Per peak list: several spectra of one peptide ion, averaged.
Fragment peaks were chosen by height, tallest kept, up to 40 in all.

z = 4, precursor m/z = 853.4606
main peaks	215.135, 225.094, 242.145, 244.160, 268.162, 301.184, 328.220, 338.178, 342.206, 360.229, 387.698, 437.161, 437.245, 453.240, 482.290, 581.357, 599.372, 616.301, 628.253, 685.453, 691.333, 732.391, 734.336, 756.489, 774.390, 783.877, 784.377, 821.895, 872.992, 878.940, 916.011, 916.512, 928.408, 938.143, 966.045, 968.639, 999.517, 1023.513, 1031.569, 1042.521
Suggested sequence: TLLVTAPGLGQYISGAILFEETLYQSAVDGRK, probability 90%
Molecular formula: C155H248N38O48
Explained intensity: 41%
Cleavages seen: 8 of 31
Order not fixed by the main ion series: T1-L2, V4-A6, P7-I13, S14-L18, F19-L23, Y24-Q25, S26-D29, G30-K32
Annotated peaks: [(360.229, "y3"), (732.391, "y7"), (1023.513, "y9"), (821.895, "y14^2"), (1042.521, "y19^2"), (938.143, "y26^3"), (215.135, "b2"), (328.220, "b3"), (599.372, "b6"), (581.357, "b6-H2O"), (242.145, "GAI internal"), (268.162, "PGL internal"), (453.240, "PGLGQ internal"), (616.301, "PGLGQY internal")]

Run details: Source species: Zea mays. Which fragmentation method? CID.